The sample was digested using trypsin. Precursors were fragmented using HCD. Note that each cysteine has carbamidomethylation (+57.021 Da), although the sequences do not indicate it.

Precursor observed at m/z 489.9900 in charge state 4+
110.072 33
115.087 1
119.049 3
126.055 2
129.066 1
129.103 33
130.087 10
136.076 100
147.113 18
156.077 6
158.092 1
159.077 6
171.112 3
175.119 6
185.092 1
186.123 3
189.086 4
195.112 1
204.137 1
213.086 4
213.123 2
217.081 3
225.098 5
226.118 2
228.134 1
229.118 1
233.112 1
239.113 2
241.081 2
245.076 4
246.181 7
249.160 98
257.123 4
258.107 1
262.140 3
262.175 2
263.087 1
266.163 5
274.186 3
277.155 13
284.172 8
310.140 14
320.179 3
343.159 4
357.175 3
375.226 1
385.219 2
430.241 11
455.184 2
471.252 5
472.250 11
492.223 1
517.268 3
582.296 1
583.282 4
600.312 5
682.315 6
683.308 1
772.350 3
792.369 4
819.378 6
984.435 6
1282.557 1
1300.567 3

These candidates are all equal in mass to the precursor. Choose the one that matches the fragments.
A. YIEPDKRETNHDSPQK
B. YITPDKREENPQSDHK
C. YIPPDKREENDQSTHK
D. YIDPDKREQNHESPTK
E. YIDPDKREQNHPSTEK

C fits best.

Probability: 99%
Identified fragments: immonium H at 110.072 | y1-H2O at 129.103 | y1-NH3 at 130.087 | immonium Y at 136.076 | y1 at 147.113 | int. PD-CO at 185.092 | int. ST at 189.086 | int. PP at 195.112 | int. PD at 213.086 | y6(3+) at 239.113 | a2 at 249.160 | b2 at 277.155 | y2 at 284.172 | int. PPD at 310.140 | y3 at 385.219 | b4 at 471.252 | y4 at 472.250 | y5-H2O at 582.296 | y5-NH3 at 583.282 | y5 at 600.312 | y13(2+) at 792.369